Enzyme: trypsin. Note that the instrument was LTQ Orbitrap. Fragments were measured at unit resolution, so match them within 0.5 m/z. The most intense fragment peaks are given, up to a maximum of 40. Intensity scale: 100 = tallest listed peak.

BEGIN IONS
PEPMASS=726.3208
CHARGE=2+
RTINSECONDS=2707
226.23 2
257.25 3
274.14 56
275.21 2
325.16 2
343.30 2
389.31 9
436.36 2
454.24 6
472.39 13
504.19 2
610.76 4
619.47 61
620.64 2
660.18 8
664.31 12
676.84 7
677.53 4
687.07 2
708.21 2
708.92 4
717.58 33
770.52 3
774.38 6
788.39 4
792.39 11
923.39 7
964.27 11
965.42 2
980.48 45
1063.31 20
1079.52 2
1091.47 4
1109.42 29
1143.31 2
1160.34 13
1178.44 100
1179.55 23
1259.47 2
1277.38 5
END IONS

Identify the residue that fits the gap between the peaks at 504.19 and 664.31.
That is a gap of 160.12, so it matches cysteine (C) with carbamidomethylation (residue mass 160.03).

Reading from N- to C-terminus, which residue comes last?
That is arginine (R).

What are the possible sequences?
VDKEGMQC(+57.02)DDVR - 90%

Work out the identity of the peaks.
y2	274.14
y3	389.31
y4	504.19
y5	664.31
y6	792.39
y7	923.39
y8	980.48
y9	1109.42
y10²⁺	619.47
y11²⁺	676.84
b3	343.30
b4	472.39
b6	660.18
b7	788.39
b9	1063.31
b10	1178.44
b11	1277.38
y2-NH3	257.25
y6-H2O	774.38
y9-H2O	1091.47
b3-H2O	325.16
b4-H2O	454.24
b7-H2O	770.52
b10-H2O	1160.34
b11-H2O	1259.47
p-H2O²⁺	717.58
b10 13C	1179.55

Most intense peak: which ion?
Identity of m/z 1178.44: b10 - the first 10 residues (VDKEGMQCDD), charge 1+.

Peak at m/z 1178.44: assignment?
The annotation at m/z 1178.44 is b10, which stands for the first 10 residues (VDKEGMQCDD), charge 1+.

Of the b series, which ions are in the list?
b3, b4, b6, b7, b9, b10 and b11.